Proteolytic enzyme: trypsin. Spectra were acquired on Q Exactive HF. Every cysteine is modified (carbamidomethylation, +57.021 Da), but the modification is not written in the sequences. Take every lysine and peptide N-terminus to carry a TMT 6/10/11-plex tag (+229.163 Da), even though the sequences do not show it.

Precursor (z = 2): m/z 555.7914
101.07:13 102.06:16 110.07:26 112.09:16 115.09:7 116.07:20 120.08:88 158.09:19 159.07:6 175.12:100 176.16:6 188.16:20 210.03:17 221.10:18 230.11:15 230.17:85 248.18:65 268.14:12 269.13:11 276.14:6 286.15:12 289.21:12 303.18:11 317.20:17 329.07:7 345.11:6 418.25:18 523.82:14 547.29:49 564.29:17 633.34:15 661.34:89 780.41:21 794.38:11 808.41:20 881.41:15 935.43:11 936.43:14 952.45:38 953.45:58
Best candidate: STENFQR [99%]
Modified residues: only the fixed ones
Mass error: +1.3 ppm
Matched intensity: 62%
Backbone bonds with an ion: 6 of 6
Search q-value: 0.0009
Protein match: Spatacsin (Spg11, Q3UHA3)
Location: 1651-1657
Precursor neutral mass: 1109.568 Da
Order taken from the database: none
What each peak is: 175.12 = y1, 303.18 = y2, 564.29 = y4, 794.38 = y6, 317.20 = b1, 418.25 = b2, 547.29 = b3, 661.34 = b4, 808.41 = b5, 158.09 = y1-NH3, 286.15 = y2-NH3, 289.21 = a1, 633.34 = a4, 780.41 = a5, 276.14 = internal FQ, 101.07 = immonium Q, 102.06 = immonium E, 112.09 = immonium R-NH3, 120.08 = immonium F, 230.17 = whole tag